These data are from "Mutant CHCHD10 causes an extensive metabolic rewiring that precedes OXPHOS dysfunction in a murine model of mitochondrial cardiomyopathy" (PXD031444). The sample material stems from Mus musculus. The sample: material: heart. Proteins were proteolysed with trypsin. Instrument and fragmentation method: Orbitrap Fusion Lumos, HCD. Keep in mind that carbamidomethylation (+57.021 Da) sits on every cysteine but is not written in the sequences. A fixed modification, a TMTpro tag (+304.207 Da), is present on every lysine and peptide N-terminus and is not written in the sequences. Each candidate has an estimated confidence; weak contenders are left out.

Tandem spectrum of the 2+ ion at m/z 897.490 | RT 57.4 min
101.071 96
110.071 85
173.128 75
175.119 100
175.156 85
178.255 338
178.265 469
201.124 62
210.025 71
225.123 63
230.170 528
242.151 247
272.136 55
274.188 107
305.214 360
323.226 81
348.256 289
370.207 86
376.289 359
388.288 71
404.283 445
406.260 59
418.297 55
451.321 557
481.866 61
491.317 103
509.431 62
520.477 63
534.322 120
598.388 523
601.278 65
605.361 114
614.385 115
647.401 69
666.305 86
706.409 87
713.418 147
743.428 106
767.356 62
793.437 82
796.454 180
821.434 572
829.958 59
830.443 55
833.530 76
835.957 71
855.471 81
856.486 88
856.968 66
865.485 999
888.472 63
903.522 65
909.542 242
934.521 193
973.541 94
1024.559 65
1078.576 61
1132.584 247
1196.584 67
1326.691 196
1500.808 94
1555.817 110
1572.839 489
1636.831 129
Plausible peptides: {"VSNTDLM(+15.99)DFK": "90%"}
Elemental formula: C66[13C]14H130N14[15N]4O25S; Intensity explained: 51%; Bonds covered: 9 of 9; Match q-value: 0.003; Source protein: Natriuretic peptides A (Nppa, P05125); Species: Mus musculus; Measured neutral mass: 1792.965 Da; Residues whose order the peaks leave open: none
Peak assignments: 451.321 [y1 +K], 598.388 [y2 +F], 713.418 [y3 +D], 973.541 [y5 +LM(+15.99)], 404.283 [b1 +V], 491.317 [b2 +S], 605.361 [b3 +N], 706.409 [b4 +T], 821.434 [b5 +D], 934.521 [b6 +L], 1196.584 [b8 +M(+15.99)D], 796.454 [y4-CH4SO], 909.542 [y5-CH4SO], 1326.691 [y9-CH4SO], 1132.584 [b8-CH4SO], 376.289 [a1], 793.437 [a5], 865.485 [prec-CH4SO++], 305.214 [tag ion]